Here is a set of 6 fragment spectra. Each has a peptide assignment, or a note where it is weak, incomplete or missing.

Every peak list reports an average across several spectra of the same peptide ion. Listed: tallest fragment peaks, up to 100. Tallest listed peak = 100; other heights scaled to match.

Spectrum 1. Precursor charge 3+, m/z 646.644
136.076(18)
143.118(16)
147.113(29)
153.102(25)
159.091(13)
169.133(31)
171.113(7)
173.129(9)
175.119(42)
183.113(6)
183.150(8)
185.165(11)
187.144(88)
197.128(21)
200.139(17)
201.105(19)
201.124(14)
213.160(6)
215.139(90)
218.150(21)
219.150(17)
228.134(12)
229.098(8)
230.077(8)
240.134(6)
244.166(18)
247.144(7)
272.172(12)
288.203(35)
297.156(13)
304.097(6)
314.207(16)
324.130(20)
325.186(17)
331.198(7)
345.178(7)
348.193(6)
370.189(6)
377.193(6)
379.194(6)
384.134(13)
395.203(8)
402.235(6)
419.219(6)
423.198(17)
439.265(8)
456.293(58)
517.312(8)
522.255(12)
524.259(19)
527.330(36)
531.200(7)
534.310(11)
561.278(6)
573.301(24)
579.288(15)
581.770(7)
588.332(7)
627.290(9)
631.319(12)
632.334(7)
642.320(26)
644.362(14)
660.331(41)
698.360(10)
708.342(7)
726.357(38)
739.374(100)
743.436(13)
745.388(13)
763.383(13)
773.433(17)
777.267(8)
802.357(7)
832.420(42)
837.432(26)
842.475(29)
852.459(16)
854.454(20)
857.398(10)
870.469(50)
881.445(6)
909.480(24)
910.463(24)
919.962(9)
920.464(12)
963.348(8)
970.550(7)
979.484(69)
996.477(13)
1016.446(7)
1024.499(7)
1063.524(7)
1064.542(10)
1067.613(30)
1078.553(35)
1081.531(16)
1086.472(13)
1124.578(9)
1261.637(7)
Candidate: E[-18.0106]GHVVGFMGDGIN[+0.9840]DAPALR
Probability correct: 90%
Competing matches: none found
Molecular formula: C84H128N24O27S; Source protein: Magnesium-transporting ATPase, P-type 1 (mgtA, P0ABB8); Position in protein: 632-650
Interpreted peaks:
175.119 → y1+
230.077 → internal-GDG
240.134 → internal-APA
288.203 → y2+
304.097 → internal-MGD
370.189 → y7-H2O++
379.194 → y7++
439.265 → y4-NH3+
456.293 → y4+
527.330 → y5+
561.278 → b6+
708.342 → b7+
739.374 → y7-H2O+
852.459 → y8-H2O+
870.469 → y8+
909.480 → y9-H2O+
910.463 → y9-NH3+
1024.499 → y10-H2O+
1081.531 → y11-H2O+

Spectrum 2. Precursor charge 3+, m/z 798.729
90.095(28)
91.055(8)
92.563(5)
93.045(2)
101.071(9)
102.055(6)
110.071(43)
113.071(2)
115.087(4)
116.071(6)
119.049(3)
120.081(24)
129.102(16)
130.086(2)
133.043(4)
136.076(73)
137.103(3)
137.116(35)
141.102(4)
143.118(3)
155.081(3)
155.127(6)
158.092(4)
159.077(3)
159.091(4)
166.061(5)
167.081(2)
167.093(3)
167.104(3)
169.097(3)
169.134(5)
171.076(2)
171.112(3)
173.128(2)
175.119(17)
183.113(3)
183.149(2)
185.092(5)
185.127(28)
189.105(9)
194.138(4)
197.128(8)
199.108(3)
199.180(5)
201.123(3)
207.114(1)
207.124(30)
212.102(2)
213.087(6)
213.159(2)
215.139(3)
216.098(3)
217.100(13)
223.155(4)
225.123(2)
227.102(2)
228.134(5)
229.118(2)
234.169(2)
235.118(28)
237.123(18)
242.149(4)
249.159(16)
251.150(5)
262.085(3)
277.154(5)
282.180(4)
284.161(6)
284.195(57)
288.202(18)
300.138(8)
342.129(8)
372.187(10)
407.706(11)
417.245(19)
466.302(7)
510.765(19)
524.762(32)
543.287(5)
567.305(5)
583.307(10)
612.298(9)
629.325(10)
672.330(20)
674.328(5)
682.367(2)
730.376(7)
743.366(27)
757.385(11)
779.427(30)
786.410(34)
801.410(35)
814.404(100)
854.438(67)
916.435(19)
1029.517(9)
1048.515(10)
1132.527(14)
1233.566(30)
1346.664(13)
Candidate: DRTGLEAAPHLTCIDATPDELR
Probability correct: 99%
Competing matches: none found
Molecular formula: C100H164N30O36S; Source protein: 5,10-methylenetetrahydrofolate reductase (metF, P0AEZ1); Position in protein: 79-100
Interpreted peaks:
102.055 → imm(E)
110.071 → imm(H)
158.092 → y1-NH3+
175.119 → y1+
288.202 → y2+
342.129 → internal-PDE
372.187 → b7++
407.706 → b8++
417.245 → y3+
524.762 → b10++
543.287 → b5+
612.298 → y5-NH3+
629.325 → y5+
672.330 → b6+
674.328 → b13-H2O++
730.376 → y6+
743.366 → b7+
786.410 → a8+
801.410 → y7+
814.404 → b8+
916.435 → y8+
1029.517 → y9+
1048.515 → b10+
1132.527 → y10+
1233.566 → y11+
1346.664 → y12+

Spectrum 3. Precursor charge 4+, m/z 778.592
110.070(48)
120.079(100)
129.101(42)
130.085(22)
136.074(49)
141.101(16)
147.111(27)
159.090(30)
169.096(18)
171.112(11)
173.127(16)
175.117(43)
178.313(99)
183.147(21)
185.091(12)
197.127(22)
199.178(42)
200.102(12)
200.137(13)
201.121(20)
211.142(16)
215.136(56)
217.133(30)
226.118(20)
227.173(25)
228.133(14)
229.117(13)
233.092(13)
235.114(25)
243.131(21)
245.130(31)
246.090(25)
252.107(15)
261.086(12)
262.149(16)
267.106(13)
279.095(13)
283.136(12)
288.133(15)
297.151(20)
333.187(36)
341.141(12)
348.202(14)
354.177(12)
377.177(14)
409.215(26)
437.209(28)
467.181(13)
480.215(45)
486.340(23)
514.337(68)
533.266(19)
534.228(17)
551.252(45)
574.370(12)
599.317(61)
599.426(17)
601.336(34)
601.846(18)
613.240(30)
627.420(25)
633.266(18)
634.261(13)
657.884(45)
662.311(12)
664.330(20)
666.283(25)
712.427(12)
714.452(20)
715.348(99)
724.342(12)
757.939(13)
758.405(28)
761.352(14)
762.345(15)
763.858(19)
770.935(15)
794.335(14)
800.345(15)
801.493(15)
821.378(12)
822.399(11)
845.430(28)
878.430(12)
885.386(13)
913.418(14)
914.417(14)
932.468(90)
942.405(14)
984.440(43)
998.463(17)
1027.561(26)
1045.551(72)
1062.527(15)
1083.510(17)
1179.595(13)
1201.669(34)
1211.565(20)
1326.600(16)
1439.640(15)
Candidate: E[-18.0106]LMNYDFTAQM[+15.9949]ENSLDQVANHEAEWK
Probability correct: 70%
Competing matches: E[-18.0106]LM[+15.9949]NYDFTAQMENSLDQVANHEAEWK (25%)
The site of the modification is ambiguous.
Source protein: DNA topoisomerase 1 (topA, P06612); Position in protein: 536-561
Interpreted peaks, assuming the first:
110.070 → imm(H)
120.079 → imm(F)
129.101 → y1-H2O+
130.085 → y1-NH3+
136.074 → imm(Y)
147.111 → y1+
159.090 → imm(W)
197.127 → a2+
333.187 → y2+
467.181 → internal-HEAE
533.266 → y4+
633.266 → b5+
634.261 → b5+ 13C
662.311 → y5+
763.858 → y13++
885.386 → y15++
913.418 → y7+
914.417 → y7+ 13C
984.440 → y8+
1083.510 → y9+
1211.565 → y10+
1326.600 → y11+

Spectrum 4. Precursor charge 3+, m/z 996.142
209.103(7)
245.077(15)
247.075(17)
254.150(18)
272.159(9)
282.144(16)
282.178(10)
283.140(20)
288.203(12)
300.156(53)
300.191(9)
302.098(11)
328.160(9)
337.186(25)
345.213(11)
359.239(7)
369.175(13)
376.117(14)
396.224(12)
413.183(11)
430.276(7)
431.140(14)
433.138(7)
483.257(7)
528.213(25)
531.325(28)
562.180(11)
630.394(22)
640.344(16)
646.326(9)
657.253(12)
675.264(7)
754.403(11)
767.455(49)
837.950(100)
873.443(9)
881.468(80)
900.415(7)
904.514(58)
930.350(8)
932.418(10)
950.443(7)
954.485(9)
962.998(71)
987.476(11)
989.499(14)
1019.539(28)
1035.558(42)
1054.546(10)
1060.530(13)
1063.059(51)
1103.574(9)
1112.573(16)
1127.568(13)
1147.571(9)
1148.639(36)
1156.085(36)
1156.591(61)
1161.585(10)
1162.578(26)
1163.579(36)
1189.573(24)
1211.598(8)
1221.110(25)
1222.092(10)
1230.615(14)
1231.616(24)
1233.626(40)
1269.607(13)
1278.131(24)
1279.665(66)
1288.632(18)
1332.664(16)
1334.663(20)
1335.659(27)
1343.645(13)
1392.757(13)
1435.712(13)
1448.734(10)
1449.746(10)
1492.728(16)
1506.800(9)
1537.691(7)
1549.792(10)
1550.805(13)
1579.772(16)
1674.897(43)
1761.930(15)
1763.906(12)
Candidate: EGIMDEGESLYSPAN[+0.9840]IMLMHHVTAALR
Probability correct: 99%
Competing matches: none found
Molecular formula: C128H204N34O42S3; Source protein: Protein translocase subunit SecA (secA, P10408); Position in protein: 289-315
Interpreted peaks:
272.159 → a3+
282.144 → b3-H2O+
288.203 → y2+
300.156 → b3+
302.098 → internal-DEG
359.239 → y3+
376.117 → internal-MDE
413.183 → b4-H2O+
430.276 → y4+
431.140 → internal-DEGE
433.138 → internal-MDEG
528.213 → b5-H2O+
531.325 → y5+
630.394 → y6+
640.344 → y11++
657.253 → b6-H2O+
675.264 → b6+
754.403 → y13++
767.455 → y7+
873.443 → y16-NH3++
904.514 → y8+
930.350 → b9-H2O+
954.485 → y17-H2O++
1035.558 → y9+
1054.546 → y19-H2O++
1147.571 → y21-H2O++
1148.639 → y10+
1156.591 → y21++
1221.110 → y22++
1269.607 → y23-H2O++
1279.665 → y11+
1392.757 → y12+

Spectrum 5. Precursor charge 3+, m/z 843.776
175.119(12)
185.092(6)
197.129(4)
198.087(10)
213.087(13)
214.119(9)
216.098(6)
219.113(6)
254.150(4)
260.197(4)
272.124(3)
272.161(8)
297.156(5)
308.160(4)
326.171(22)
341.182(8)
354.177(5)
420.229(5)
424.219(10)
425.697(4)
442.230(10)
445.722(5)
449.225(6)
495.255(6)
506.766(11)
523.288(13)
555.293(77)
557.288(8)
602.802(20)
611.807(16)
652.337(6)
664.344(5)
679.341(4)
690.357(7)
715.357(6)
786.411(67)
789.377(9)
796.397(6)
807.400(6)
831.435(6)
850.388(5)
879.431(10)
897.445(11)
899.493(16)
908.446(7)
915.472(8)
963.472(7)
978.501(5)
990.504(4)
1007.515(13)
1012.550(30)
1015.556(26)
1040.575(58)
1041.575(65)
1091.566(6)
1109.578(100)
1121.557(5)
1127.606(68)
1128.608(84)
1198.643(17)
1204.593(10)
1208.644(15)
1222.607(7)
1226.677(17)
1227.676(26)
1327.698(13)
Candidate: DPLPGAQQTVNTVVPPSLSAHC[+57.0215]LK
Probability correct: 99%
Competing matches: none found
Molecular formula: C110H181N31O35S; Source protein: Magnesium-transporting ATPase, P-type 1 (mgtA, P0ABB8); Position in protein: 21-44
Interpreted peaks:
185.092 → a2+
213.087 → b2+
254.150 → internal-LSA-H2O
260.197 → y2+
272.161 → internal-LSA
308.160 → b3-H2O+
326.171 → b3+
354.177 → internal-PGAQ
420.229 → y3+
506.766 → y9++
555.293 → y10++
557.288 → y4+
679.341 → b7+
715.357 → y6+
807.400 → b8+
908.446 → b9+
915.472 → y8+
1007.515 → b10+
1091.566 → y10-H2O+
1109.578 → y10+
1121.557 → b11+
1198.643 → y23-H2O++
1204.593 → b12-H2O+
1208.644 → y11+
1222.607 → b12+

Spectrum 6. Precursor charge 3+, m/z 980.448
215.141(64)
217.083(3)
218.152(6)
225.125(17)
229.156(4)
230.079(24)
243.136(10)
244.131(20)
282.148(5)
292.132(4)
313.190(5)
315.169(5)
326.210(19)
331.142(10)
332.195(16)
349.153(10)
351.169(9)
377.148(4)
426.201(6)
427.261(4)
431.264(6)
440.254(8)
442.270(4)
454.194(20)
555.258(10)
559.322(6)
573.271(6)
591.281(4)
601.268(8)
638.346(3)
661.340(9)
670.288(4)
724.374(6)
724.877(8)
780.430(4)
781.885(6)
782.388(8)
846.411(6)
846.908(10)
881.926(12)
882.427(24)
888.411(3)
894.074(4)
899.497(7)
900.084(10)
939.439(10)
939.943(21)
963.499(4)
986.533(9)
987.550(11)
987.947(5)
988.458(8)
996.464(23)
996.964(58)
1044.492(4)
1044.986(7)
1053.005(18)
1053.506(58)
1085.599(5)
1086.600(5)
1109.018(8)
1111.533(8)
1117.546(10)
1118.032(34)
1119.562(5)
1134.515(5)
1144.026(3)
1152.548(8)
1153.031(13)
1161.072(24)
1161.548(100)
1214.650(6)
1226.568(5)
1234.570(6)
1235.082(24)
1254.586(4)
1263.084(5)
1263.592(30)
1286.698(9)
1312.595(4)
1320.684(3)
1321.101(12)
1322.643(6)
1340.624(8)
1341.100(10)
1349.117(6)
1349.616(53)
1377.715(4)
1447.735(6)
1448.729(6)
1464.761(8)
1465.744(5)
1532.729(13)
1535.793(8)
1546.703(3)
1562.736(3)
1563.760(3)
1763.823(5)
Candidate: EIGN[+0.9840]GFSELNDAEDQAERFQEQVNAK
Probability correct: 85%
Competing matches: EIGNGFSELN[+0.9840]DAEDQAERFQEQVNAK (15%)
The site of the modification is ambiguous.
Molecular formula: C123H187N35O49; Source protein: Lysine--tRNA ligase, heat inducible (lysU, P0A8N5); Position in protein: 422-447
Interpreted peaks, assuming the first:
215.141 → a2+
218.152 → y2+
225.125 → b2-H2O+
230.079 → internal-GN[+0.9840]G
243.136 → b2+
282.148 → b3-H2O+
292.132 → internal-GFS
315.169 → y3-NH3+
332.195 → y3+
377.148 → internal-GN[+0.9840]GF
431.264 → y4+
454.194 → b5-H2O+
559.322 → y5+
601.268 → b6-H2O+
724.374 → y12++
724.877 → y12++ 13C
781.885 → y13++
782.388 → y13++ 13C
846.411 → y14++
846.908 → y14++ 13C
881.926 → y15++
882.427 → y15++ 13C
939.439 → y16++
939.943 → y16++ 13C
963.499 → y8+
987.947 → y17-NH3++
988.458 → y17-NH3++ 13C
996.464 → y17++
1053.005 → y18++
1109.018 → y19-NH3++
1234.570 → y21++
1254.586 → y22-NH3++
1263.084 → y22++
1349.117 → y24++
1447.735 → y12+
1448.729 → y12+ 13C

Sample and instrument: Organism: Escherichia coli. Peptide fragmentation: HCD.